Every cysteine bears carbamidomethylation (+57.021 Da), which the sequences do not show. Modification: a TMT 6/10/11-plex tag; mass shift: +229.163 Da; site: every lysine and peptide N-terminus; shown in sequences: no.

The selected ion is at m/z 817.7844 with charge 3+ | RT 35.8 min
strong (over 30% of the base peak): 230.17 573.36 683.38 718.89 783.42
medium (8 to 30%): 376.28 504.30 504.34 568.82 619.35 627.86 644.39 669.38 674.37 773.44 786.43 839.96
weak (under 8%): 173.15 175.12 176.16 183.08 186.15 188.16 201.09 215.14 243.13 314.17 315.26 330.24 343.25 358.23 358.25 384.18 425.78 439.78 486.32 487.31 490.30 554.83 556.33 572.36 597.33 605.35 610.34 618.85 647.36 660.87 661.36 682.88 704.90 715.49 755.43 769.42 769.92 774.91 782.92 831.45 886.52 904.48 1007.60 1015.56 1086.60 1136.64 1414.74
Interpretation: QKYEETQAELEAS(-18.01)QK, highly likely, 90%
Modified residues: dehydration on S13
Calculated mass: 2450.3262 Da
Precursor error: +2.1 ppm
Cleavages seen: 14 of 14
Protein match: Myosin-4 (Myh4, Q5SX39)
Position in protein: 1462-1476
Taxon: Mus musculus
Observed mass: 2450.331 Da
Residues whose order the peaks leave open: none
Marked peaks:
mz,ion
183.08,int(AE-H2O)
201.09,int(AE)
215.14,int(EL-CO)
230.17,intact tag
243.13,int(EL)
314.17,int(AEL)
330.24,a1+
358.23,b1+
358.25,b2++
376.28,y1+
439.78,b3++
486.32,y2-H2O+
487.31,y2-NH3+
504.30,b4++
504.34,y2+
556.33,y3-NH3+
568.82,b5++
573.36,y3+
610.34,b6-H2O++
619.35,b6++
644.39,y4+
674.37,b7-H2O++
683.38,b7++
715.49,b2+
718.89,b8++
755.43,y5-H2O+
773.44,y5+
774.91,b9-NH3++
783.42,b9++
831.45,b10-NH3++
839.96,b10++
886.52,y6+
904.48,b11++
1007.60,b4+
1015.56,y7+
1086.60,y8+
1136.64,b5+

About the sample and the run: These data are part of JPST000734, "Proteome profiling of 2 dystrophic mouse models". Sample source (organism): Mus musculus. Conditions of this sample: strain: C57BL/6 background; material: tibialis anterior muscle; health: mixed: healthy and Duchenne muscular dystrophy models; time: 16 weeks of age; multiplexed genotypes: wild type, mdx, mdx52 (3 mice each); fraction: IEF fraction 54. Digestion of the proteins employed trypsin. The fragmentation method was HCD, and the measurements were made on Q Exactive.